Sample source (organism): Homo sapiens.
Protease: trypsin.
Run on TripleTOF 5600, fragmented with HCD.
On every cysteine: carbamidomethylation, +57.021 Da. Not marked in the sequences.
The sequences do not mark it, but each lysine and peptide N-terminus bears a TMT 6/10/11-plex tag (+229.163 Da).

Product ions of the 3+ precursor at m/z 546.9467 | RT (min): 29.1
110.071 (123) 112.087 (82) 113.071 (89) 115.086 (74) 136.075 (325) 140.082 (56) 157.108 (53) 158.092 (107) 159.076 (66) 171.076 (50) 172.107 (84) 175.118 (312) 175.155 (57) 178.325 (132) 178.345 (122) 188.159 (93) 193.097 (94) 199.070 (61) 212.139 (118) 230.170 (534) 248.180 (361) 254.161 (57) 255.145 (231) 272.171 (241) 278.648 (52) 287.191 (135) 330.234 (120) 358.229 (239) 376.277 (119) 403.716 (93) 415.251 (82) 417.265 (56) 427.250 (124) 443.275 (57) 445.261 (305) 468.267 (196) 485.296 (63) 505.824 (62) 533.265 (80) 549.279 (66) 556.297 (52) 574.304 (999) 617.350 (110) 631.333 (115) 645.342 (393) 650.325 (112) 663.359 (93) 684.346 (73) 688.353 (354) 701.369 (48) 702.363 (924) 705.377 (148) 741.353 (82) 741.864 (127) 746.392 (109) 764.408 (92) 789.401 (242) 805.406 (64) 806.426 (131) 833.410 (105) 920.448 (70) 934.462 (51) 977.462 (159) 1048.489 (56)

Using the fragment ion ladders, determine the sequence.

Precursor: m/z 546.9467; charge: 3+; neutral mass: 1637.818 Da.

With water plus a proton (19.018) as the starting point, the y ladder from the C-terminus reads:
y1 175.118: +156.100 = R
y2 272.171: +97.053 = P
y4 485.296: +213.125 = a gap that may be G + R, or N + V (this step gives no order)
y6 705.377: +220.081 = a gap that may be G + Y (this step gives no order)
y7 806.426: +101.049 = T
From the last y ion to the whole peptide (MH+): 832.40 = residues not identified by this step

b series, read from the N-terminus, starting from a proton (1.007):
b1 287.191: +286.184 = G with the terminal +229.16
b2 358.229: +71.038 = A
b3 445.261: +87.032 = S
b4 574.304: +129.043 = perhaps E
b5 645.342: +71.038 = A
b6 702.363: +57.021 = G
b7 833.410: +131.047 = M
b8 934.462: +101.052 = T

Together the steps give GAS[129.043]AGMT[220.081][213.125]PR, with each open stretch written as its mass.

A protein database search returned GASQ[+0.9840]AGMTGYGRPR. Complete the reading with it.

Q[+0.9840] accounts for the 129.043 gap (calc. 129.043).
GY accounts for the 220.081 gap (calc. 220.085).
GR accounts for the 213.125 gap (calc. 213.123).
Peptide mass: 1637.815 Da (calculated).

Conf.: very strong, 99%
Labelled peaks: y1 175.118, y2 272.171, y4 485.296, y6 705.377, y7 806.426, y7++ 403.716, y10++ 533.265, b1 287.191, b2 358.229, b3 445.261, b4 574.304, b5 645.342, b6 702.363, b7 833.410, b8 934.462, y1-H2O 157.108, y1-NH3 158.092, y2-H2O 254.161, y2-NH3 255.145, y4-NH3 468.267, y5-NH3 631.333, y6-NH3 688.353, y7-NH3 789.401, y8-NH3 920.448, y9-NH3 977.462, y10-NH3 1048.489, b3-H2O 427.250, b4-H2O 556.297, a2 330.234, a3 417.265, a5 617.350, a7 805.406, internal-AS 159.076, Imm-R-NH3 112.087, Imm-Y 136.075, tag ion 230.170